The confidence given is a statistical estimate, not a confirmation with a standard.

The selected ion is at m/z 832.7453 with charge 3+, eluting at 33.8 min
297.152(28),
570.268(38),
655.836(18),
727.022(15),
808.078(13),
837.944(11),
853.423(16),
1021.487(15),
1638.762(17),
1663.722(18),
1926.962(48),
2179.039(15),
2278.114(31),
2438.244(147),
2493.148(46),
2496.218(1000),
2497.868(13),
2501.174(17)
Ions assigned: y8 at 853.42 | y18 at 1926.96 | y19^2 at 1021.49 | y20 at 2179.04 | y20^3 at 727.02 | y21 at 2278.11 | b5 at 570.27 | b12^2 at 655.84 | prec at 2496.22
Possible identities:
1. FAVHDPLPAQPHFADEGAANHVR: highly likely, 90%
Molecular formula: C112H162N34O32
Intensity explained: 79%
Bond coverage: 6 of 22
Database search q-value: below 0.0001
From protein: N-succinylarginine dihydrolase 2 (astB2, Q9A7W1)
Protein positions: 160-182
Protein's organism: Caulobacter vibrioides
Observed mass: 2495.214 Da
Order not fixed by the main ion series: F1-A2, P6-H12, F13-D15, E16-R23

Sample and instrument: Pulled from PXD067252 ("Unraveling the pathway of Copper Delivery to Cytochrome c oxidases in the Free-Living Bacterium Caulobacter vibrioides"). The sample was taken from Caulobacter vibrioides NA1000. The sample: strain: NA1000; material: whole cells. enzyme=trypsin. The mass spectrometer was timsTOF Pro.